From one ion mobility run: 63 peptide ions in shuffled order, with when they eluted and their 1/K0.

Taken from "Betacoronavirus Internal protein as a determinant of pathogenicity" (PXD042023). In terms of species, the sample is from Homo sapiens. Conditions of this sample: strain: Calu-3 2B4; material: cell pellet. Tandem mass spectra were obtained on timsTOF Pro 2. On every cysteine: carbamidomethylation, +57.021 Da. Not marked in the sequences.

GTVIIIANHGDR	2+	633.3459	20.5	0.940
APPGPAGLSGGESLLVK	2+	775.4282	38.0	1.052
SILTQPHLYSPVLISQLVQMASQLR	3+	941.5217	56.7	1.036
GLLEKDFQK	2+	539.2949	20.9	0.870
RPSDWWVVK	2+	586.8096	31.1	0.903
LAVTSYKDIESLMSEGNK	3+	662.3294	41.8	0.927
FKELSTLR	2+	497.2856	19.5	0.856
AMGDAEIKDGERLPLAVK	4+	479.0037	31.8	0.846
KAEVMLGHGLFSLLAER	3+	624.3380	44.1	0.841
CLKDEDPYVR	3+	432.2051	18.4	0.786
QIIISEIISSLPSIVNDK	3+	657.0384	56.2	0.974
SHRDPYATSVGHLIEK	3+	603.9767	20.9	0.888
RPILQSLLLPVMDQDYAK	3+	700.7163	49.6	0.958
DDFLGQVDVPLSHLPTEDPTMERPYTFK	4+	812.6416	48.3	1.044
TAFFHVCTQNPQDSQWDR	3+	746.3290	35.0	0.895
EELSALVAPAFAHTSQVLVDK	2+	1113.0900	46.2	1.304
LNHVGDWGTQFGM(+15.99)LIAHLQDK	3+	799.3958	47.4	1.049
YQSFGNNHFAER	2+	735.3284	19.0	0.961
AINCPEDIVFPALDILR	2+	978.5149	54.7	1.169
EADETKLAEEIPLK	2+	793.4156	35.3	1.100
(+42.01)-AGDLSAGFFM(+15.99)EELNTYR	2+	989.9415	52.8	1.269
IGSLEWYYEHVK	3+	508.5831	37.5	0.793
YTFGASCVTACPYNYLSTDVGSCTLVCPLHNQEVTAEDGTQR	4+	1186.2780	47.0	1.231
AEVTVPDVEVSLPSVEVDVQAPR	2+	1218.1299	49.0	1.305
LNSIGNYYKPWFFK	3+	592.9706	43.4	0.884
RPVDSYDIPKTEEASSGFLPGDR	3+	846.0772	34.0	0.988
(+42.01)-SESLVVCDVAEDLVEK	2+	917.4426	52.6	1.182
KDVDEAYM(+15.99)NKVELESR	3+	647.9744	20.2	0.870
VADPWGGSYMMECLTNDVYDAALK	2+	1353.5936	54.9	1.349
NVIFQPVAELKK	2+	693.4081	33.7	1.006
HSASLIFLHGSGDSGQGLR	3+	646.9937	29.2	0.934
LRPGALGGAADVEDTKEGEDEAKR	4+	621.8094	20.3	0.905
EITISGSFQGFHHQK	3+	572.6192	26.9	0.845
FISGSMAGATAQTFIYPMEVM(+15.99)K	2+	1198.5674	46.9	1.283
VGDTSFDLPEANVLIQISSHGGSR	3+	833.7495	48.2	1.069
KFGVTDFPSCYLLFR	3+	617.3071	47.5	0.846
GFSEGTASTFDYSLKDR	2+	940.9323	32.7	1.227
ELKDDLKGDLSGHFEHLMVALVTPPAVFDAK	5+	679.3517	51.6	0.998
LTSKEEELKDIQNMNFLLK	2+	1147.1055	41.3	1.415
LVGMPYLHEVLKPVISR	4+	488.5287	43.2	0.841
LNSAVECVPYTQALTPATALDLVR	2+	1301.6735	51.0	1.371
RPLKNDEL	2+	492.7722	11.0	0.820
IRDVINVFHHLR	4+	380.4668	28.4	0.712
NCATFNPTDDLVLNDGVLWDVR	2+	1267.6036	52.2	1.320
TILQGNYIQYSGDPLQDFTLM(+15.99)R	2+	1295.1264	50.3	1.327
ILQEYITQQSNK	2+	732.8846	27.2	1.014
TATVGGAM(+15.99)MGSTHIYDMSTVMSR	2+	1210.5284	37.9	1.402
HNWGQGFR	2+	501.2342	15.1	0.817
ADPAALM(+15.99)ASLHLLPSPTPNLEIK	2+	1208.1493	47.4	1.413
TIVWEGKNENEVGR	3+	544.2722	22.0	0.849
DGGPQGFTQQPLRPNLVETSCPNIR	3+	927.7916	38.7	1.004
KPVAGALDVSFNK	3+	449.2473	27.7	0.781
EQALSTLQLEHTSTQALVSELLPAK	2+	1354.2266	49.1	1.402
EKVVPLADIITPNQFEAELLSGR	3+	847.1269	52.4	0.989
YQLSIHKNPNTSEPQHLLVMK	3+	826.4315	29.2	0.976
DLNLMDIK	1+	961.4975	39.7	1.248
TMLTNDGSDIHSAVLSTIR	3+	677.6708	38.3	0.890
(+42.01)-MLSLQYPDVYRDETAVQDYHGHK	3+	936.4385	41.7	1.126
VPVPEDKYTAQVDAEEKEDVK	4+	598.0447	27.0	0.912
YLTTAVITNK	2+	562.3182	27.1	0.904
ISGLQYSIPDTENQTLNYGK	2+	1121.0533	40.3	1.241
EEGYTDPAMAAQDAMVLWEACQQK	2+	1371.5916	50.6	1.364
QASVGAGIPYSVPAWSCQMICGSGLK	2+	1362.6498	48.7	1.363